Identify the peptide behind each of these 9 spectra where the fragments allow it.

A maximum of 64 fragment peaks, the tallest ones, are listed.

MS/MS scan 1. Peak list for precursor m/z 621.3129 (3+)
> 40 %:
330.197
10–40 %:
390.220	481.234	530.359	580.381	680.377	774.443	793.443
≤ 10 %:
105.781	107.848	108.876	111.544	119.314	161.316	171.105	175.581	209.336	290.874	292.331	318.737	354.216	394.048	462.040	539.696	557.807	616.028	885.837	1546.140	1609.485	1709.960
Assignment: no peptide assigned

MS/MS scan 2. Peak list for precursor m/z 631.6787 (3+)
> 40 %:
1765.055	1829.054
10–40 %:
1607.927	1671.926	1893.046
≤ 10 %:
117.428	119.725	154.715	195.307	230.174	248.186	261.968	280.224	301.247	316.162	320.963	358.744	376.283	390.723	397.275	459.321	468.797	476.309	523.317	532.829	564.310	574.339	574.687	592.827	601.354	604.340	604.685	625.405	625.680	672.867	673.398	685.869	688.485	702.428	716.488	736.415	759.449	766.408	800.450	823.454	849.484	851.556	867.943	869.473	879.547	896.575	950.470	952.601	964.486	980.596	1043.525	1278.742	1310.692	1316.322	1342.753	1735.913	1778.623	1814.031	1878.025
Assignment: [TMT6plex]-K[TMT6plex]EYTM[Oxidation]GWM[Oxidation]K[TMT6plex] (high)
Peak assignments:
- 1893.046: parent
- 230.174: tag ion
- 376.283: y1
- 459.321: y2-CH4SO
- 980.596: b4
- 851.556: a3
- 358.744: b2++
- 952.601: a4
- 523.317: y2
- 688.485: a2
- 625.680: parent-H2O+++
- 879.547: b3
- 592.827: b6++
- 716.488: b2
- 766.408: y4
- 685.869: b7++
- 564.310: b5++

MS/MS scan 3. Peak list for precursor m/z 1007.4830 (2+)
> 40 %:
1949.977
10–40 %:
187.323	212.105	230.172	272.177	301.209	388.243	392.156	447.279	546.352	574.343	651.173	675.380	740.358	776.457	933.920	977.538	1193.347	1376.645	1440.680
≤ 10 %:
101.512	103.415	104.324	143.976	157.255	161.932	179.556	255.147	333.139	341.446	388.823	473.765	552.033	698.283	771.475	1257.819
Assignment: [TMT6plex]-ASSVTTFTGEPNM[Oxidation]C[Propionamide]PR (high)
Peak assignments:
- 740.358: y6-CH4SO
- 230.172: tag ion
- 301.209: b1
- 574.343: b4
- 447.279: a3
- 272.177: y2
- 388.243: b2
- 675.380: b5
- 255.147: y2-NH3

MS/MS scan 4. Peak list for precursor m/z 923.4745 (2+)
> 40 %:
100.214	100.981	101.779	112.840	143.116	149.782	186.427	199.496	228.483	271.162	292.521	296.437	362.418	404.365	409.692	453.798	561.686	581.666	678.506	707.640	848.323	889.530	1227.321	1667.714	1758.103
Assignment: no reliable match

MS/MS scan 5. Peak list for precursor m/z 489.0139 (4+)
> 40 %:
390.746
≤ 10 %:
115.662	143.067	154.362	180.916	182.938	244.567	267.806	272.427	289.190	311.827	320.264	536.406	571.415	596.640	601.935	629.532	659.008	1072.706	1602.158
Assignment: unassigned

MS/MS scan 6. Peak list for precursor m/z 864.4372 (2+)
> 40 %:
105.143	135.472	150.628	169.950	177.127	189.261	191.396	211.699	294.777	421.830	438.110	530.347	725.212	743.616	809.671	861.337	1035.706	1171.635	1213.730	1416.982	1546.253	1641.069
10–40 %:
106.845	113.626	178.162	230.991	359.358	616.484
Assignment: no reliable match

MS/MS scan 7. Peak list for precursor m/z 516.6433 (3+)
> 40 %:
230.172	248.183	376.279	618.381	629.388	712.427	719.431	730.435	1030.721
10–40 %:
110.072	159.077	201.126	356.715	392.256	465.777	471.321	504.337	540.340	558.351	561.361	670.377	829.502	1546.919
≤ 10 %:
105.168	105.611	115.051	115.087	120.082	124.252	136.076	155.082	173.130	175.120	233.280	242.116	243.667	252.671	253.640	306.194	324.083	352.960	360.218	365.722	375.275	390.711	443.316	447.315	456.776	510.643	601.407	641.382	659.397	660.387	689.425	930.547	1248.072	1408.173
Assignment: no peptide assigned

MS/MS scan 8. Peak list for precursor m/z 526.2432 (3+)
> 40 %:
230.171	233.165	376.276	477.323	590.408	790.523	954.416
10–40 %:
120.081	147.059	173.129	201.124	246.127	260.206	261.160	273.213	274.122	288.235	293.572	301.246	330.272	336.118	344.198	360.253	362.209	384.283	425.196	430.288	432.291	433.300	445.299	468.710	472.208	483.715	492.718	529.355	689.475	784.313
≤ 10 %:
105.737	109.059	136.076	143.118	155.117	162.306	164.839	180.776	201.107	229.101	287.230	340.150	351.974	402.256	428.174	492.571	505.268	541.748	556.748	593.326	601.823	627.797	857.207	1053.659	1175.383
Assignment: unassigned

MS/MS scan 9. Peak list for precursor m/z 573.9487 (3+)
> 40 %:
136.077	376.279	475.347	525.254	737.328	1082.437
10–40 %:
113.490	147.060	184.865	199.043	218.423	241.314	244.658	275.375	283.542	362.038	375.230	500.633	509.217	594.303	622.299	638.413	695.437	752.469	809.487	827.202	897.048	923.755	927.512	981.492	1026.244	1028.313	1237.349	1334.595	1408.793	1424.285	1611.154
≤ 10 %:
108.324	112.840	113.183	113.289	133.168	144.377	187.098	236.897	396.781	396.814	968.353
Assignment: unassigned

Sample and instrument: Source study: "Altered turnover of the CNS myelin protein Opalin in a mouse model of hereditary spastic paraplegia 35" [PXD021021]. Biological source: Mus musculus. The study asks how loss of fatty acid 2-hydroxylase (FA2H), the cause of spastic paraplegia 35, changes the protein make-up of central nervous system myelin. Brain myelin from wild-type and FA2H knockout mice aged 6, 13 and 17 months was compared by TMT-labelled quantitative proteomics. The peptides come from proteins digested with trypsin. Instrument for these spectra: LTQ Orbitrap Velos. The software merged each recognised isotope cluster into one peak at charge 1.